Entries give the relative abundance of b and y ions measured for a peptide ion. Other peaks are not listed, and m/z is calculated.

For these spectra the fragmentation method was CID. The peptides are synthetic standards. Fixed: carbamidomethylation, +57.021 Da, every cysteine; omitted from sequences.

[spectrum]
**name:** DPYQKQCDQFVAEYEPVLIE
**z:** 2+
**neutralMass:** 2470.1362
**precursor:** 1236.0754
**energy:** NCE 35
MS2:
  [1162.5488, 100] b19++
  [1106.0068, 73] b18++
  [1409.6155, 67] b11
  [1901.8010, 48] b15
  [570.3497, 47] y5
  [1163.4786, 42] b9
  [1049.4647, 40] b17++
  [1480.6526, 33] b12
  [1609.6952, 30] b13
  [1772.7584, 25] b14
  [1062.5354, 23] y9
  [1310.5470, 19] b10
  [1035.4200, 16] b8
  [991.4982, 13] y8
  [1048.5039, 13] y17++
  [1161.6038, 13] y10
  [699.3923, 12] y6
  [951.4042, 11] b15++
  [920.3931, 10] b7
  [999.9305, 9] b16++
  [862.4557, 8] y7
  [1178.5619, 8] y19++
  [1308.6722, 6] y11
  [1436.7307, 5] y12
  [760.3624, 4] b6
  [1130.0355, 4] y18++
  [504.2089, 3] b4
  [632.3038, 3] b5
  [805.3512, 3] b13++
  [886.8829, 3] b14++
  [1967.9419, 3] y16
  [740.8299, 2] b12++
  [984.4746, 2] y16++
  [1551.7577, 2] y13
  [1711.7883, 2] y14
  [1839.8469, 2] y15

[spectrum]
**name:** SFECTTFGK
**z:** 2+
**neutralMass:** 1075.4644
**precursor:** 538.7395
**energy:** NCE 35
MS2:
  [842.3713, 100] y7
  [713.3287, 37] y6
  [235.1077, 26] b2
  [421.6893, 15] y7++
  [351.2027, 10] y3
  [553.2980, 10] y5
  [364.1503, 9] b3
  [452.2504, 7] y4
  [495.2235, 7] y8++
  [204.1343, 6] y2
  [524.1810, 5] b4
  [873.3447, 5] b7
  [726.2763, 3] b6
  [625.2286, 2] b5
  [930.3662, 2] b8

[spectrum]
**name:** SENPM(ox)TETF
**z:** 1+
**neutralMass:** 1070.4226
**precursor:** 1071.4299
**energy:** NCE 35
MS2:
  [741.3124, 100] y6
  [805.3033, 100] b7
  [906.3510, 78] b8
  [855.3553, 40] y7
  [676.2607, 12] b6
  [575.2130, 6] b5
  [644.2596, 2] y5

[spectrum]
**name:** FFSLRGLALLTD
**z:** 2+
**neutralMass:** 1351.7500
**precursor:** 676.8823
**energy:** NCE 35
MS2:
  [1005.5880, 100] b9
  [1118.6721, 94] b10
  [610.3635, 53] b11++
  [892.5040, 47] b8
  [821.4669, 34] b7
  [235.0925, 29] y2
  [559.8397, 28] b10++
  [348.1765, 22] y3
  [503.2976, 16] b9++
  [1058.6205, 16] y10
  [532.2977, 15] y5
  [461.2606, 13] y4
  [645.3818, 12] y6
  [651.3613, 12] b5
  [486.2979, 7] y9++
  [858.5043, 7] y8
  [971.5884, 6] y9
  [603.3481, 5] y11++
  [295.1441, 4] b2
  [529.8138, 3] y10++
  [702.4033, 3] y7
  [382.1761, 2] b3
  [429.7558, 2] y8++
  [708.3828, 2] b6
  [495.2602, 1] b4

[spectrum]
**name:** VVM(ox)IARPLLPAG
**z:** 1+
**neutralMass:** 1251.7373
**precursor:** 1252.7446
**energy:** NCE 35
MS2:
  [1177.7125, 100] b11
  [1009.6227, 37] b9
  [907.5724, 30] y9
  [686.4018, 24] b6
  [794.4883, 20] y8
  [723.4512, 12] y7
  [896.5386, 12] b8
  [567.3501, 10] y6
  [1054.6078, 9] y10
  [1106.6754, 9] b10
  [1153.6761, 4] y11
  [530.3007, 3] b5
  [459.2636, 2] b4

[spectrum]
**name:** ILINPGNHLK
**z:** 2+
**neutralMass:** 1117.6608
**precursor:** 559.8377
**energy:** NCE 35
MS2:
  [665.3729, 100] y6
  [779.4158, 65] y7
  [892.4999, 53] y8
  [446.7536, 38] y8++
  [227.1754, 32] b2
  [551.3552, 31] b5
  [503.2956, 20] y9++
  [454.3024, 14] b4
  [340.2595, 8] b3
  [390.2116, 8] y7++
  [972.5625, 6] b9
  [333.1901, 5] y6++
  [859.4785, 5] b8
  [568.3202, 4] y5
  [260.1969, 3] y2
  [397.2558, 3] y3
  [430.2429, 2] b8++
  [511.2987, 2] y4
  [1005.5840, 2] y9